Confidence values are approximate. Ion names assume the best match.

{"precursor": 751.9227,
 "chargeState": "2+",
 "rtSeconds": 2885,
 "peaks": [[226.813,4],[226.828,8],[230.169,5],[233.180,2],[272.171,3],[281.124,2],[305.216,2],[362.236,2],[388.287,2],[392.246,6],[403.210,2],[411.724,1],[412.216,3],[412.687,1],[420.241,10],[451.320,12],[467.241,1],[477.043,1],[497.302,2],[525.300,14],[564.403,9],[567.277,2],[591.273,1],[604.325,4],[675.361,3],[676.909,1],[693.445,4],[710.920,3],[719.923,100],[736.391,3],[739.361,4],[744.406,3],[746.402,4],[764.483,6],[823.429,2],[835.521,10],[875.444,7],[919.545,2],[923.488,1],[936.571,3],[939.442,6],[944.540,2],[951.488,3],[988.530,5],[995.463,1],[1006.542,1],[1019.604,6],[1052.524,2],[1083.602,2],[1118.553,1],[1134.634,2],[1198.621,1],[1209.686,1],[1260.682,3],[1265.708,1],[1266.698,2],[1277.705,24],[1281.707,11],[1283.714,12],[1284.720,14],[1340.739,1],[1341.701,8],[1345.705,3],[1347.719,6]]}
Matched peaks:
451.320,y1+ +K[+304.2071]
564.403,y2+ +L
693.445,y3+ +E
764.483,y4+ +A
835.521,y5+ +A
936.571,y6+ +T
1083.602,y7+ +M[+15.9949]
420.241,b1+ +[+304.2071]-D
567.277,b2+ +M[+15.9949]
739.361,b4+ +TA
939.442,b6+ +AE
1052.524,b7+ +L
919.545,y6-NH3+
1019.604,y7-CH4SO+
604.325,b3-CH4SO+
675.361,b4-CH4SO+
746.402,b5-CH4SO+
875.444,b6-CH4SO+
988.530,b7-CH4SO+
392.246,a1+
719.923,prec-CH4SO++
305.216,tag ion
Proposed sequence: [+304.2071]-DM[+15.9949]TAAELK[+304.2071]
Chance of being right: 99%
Next best: none in contention
Modifications: a TMTpro tag on the N-terminus, oxidation on M2 and a TMTpro tag on K8
Molecular formula: C52[13C]14H113N11[15N]4O21S
Monoisotopic mass: 1501.8307 Da
Precursor mass error: +0.1 ppm
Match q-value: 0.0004
Precursor neutral mass: 1501.831 Da
Order not shown by the fragments: none

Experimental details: Proteins were subjected to digestion with trypsin. MS/MS acquired on Orbitrap Fusion Lumos.